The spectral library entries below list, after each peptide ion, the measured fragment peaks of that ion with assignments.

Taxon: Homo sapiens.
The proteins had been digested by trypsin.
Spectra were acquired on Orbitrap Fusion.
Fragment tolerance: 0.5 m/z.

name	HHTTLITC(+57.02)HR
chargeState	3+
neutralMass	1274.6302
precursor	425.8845
129.12:31
130.21:12
140.11:10
143.13:15
158.41:14
166.19:10
175.15:57 <y1>
185.22:12
187.04:10
199.23:10
217.26:10
229.01:41
230.30:17
239.05:19
251.22:10
258.16:23
271.08:32
272.70:13
275.06:70 <b2>
276.03:12
279.10:17
283.82:12
287.27:18
289.17:10
289.85:10
294.13:14
296.23:10
298.20:12
311.35:12
312.24:32 <y2>
327.94:23
329.87:67
340.24:11
345.45:14
346.64:11
349.04:26
353.87:11
355.17:10
365.36:10
387.01:13
389.73:19
397.24:10
407.94:25
409.04:11
433.25:10
441.16:17
443.63:10
450.35:10
459.32:27
460.28:11
461.21:10
472.26:45 <y3>
477.35:16 <b4>
482.30:10
554.12:11
556.32:16 <y4-NH3>
572.29:12
573.32:100 <y4>
574.29:43 <y4 M+1>
590.51:25
591.54:18
610.57:10
686.38:14 <y5>
687.57:16
END
Certainty: 99%